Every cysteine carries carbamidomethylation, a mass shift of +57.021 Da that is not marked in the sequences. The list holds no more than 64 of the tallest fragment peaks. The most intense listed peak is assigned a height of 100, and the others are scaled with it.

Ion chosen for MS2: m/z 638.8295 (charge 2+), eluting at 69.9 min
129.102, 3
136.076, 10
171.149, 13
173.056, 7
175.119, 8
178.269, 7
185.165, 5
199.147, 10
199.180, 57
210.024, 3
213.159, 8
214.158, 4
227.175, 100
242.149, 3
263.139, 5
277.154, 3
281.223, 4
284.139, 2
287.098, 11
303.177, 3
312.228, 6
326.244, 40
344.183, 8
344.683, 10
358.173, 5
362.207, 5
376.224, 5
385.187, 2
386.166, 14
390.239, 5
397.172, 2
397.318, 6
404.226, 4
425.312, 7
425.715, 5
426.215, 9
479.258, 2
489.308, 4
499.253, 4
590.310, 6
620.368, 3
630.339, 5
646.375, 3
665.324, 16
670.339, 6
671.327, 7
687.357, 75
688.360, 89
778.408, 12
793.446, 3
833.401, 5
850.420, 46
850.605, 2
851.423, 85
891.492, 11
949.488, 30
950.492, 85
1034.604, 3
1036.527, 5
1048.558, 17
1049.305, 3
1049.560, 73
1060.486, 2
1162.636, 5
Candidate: [Carbamyl]-ENVLIGEGAGFK
Match probability: 0.40
Precursor neutral mass: 1275.644 Da
Fragment assignments:
- 479.26: y5+
- 665.32: y7+
- 778.41: y8+
- 891.49: y9+
- 173.06: b1+
- 287.10: b2+
- 386.17: b3+
- 499.25: b4+
- 129.10: y1-H2O+
- 277.15: y2-NH3+
- 404.23: y4-H2O+
- 358.17: a3+

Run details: Species sampled: Mus musculus. Recorded for this sample: material: kidney; time: adult; extract: 80S ribosome (monosome) proteins. Digest: trypsin. Mass spectrometer: Orbitrap Fusion Lumos. Fragmentation method: HCD.